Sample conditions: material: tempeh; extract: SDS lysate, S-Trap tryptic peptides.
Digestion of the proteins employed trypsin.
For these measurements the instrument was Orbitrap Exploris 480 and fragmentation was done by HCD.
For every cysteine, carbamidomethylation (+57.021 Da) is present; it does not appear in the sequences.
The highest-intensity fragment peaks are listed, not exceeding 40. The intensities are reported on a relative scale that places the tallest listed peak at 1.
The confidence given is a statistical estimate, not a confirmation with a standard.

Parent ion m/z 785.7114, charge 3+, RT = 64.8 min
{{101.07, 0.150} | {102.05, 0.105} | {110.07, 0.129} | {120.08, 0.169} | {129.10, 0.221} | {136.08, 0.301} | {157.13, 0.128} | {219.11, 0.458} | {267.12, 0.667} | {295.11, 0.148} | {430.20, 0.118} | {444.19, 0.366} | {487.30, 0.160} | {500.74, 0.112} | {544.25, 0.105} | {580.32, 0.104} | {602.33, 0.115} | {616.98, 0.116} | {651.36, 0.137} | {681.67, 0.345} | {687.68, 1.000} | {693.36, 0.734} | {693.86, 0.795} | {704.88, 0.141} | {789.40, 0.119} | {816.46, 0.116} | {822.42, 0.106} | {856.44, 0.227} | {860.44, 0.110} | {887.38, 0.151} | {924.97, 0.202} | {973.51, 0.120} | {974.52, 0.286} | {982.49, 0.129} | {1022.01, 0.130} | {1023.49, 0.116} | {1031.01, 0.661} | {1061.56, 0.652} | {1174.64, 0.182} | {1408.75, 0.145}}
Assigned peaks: 487.30 y4, 602.33 y5 +D, 816.46 y7 +TI, 974.52 y9 +GT, 1061.56 y10 +S, 1174.64 y11 +I, 1408.75 y13 +PH, 704.88 y13++, 856.44 y16++ +AMT, 924.97 y17++ +H, 982.49 y18++ +N(deam), 1031.01 y19++ +P, 687.68 y19+++, 295.11 b2 +YM, 1022.01 y19-H2O++, 267.12 a2, 101.07 Imm-Q, 110.07 Imm-H, 136.08 Imm-Y
Top candidate: YMPN(deam)HAMTPHISGTTIDAQLR
Certainty: 99%
Modified residues: deamidation on N4
Formula: C101H159N29O32S2
Mass error: -1.0 ppm
Bond coverage: 11 of 20
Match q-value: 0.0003
Measured neutral mass: 2354.112 Da